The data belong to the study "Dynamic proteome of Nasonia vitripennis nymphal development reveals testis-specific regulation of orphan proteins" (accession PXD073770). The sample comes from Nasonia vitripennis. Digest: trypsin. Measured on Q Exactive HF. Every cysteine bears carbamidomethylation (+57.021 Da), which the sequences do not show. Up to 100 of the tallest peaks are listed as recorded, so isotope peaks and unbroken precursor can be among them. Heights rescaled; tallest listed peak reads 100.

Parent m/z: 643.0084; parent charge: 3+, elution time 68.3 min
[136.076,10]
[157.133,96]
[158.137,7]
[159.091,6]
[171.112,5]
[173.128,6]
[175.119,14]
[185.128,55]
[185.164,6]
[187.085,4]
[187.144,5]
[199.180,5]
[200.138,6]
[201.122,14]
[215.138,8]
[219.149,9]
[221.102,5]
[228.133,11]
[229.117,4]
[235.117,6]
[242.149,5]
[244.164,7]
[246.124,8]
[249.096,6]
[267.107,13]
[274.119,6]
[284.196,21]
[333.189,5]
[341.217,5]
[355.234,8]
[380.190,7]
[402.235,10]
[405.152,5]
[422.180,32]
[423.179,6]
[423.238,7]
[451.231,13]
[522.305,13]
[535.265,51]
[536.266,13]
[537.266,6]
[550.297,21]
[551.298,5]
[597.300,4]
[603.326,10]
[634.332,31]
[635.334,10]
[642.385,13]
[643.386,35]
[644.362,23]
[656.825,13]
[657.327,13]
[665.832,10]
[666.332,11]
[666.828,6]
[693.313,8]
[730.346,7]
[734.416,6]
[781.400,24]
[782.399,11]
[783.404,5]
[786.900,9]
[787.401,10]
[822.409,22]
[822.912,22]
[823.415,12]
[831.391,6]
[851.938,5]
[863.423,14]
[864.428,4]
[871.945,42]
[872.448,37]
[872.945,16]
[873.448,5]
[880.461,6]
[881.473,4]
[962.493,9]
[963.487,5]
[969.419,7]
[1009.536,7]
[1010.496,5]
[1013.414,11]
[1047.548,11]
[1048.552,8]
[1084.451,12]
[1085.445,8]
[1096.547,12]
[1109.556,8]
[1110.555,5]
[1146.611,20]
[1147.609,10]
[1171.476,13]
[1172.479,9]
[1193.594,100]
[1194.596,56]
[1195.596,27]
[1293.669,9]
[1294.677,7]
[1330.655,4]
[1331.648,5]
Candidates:
#1 AIVAIEHPSEVFVISCR	0.99
Calculated monoisotopic mass: 1926.0033 Da | Bond coverage: 13 of 16 | Protein match: Small ribosomal subunit protein uS2 (100116902, A0A7M7H7K0) | Precursor neutral mass: 1926.003 Da | Order taken from the database: A1-I2, S9-E10, S15-C16
Peak identities:
| m/z | ion |
|---|---|
| 175.119 | y1 |
| 422.180 | y3 |
| 535.265 | y4 |
| 634.332 | y5 |
| 781.400 | y6 |
| 880.461 | y7 |
| 1096.547 | y9 |
| 1193.594 | y10 |
| 597.300 | y10++ |
| 1330.655 | y11 |
| 665.832 | y11++ |
| 730.346 | y12++ |
| 786.900 | y13++ |
| 822.409 | y14++ |
| 871.945 | y15++ |
| 185.128 | b2 |
| 284.196 | b3 |
| 355.234 | b4 |
| 734.416 | b7 |
| 1047.548 | b10 |
| 1146.611 | b11 |
| 1293.669 | b12 |
| 405.152 | y3-NH3 |
| 656.825 | y11-H2O++ |
| 863.423 | y15-NH3++ |
| 157.133 | a2 |
| 171.112 | internal-VA |
| 173.128 | internal-IS-CO |
| 201.122 | internal-IS |
| 229.117 | internal-EV |
| 235.117 | internal-HP |
| 249.096 | internal-EH-H2O |
| 267.107 | internal-EH |
| 380.190 | internal-IEH |
| 451.231 | internal-AIEH |
| 158.137 | a2 13C |
| 536.266 | y4 13C |
| 537.266 | y4 13C2 |
| 635.334 | y5 13C |
| 657.327 | y11-H2O++ 13C |
| 666.332 | y11++ 13C |
| 666.828 | y11++ 13C2 |
| 782.399 | y6 13C |
| 783.404 | y6 13C2 |
| 787.401 | y13++ 13C |
| 822.912 | y14++ 13C |
| 823.415 | y14++ 13C2 |
| 872.448 | y15++ 13C |
| 872.945 | y15++ 13C2 |
| 873.448 | y15++ 13C3 |
| 1048.552 | b10 13C |
| 1147.609 | b11 13C |
| 1194.596 | y10 13C |
| 1195.596 | y10 13C2 |
| 1294.677 | b12 13C |
| 1331.648 | y11 13C |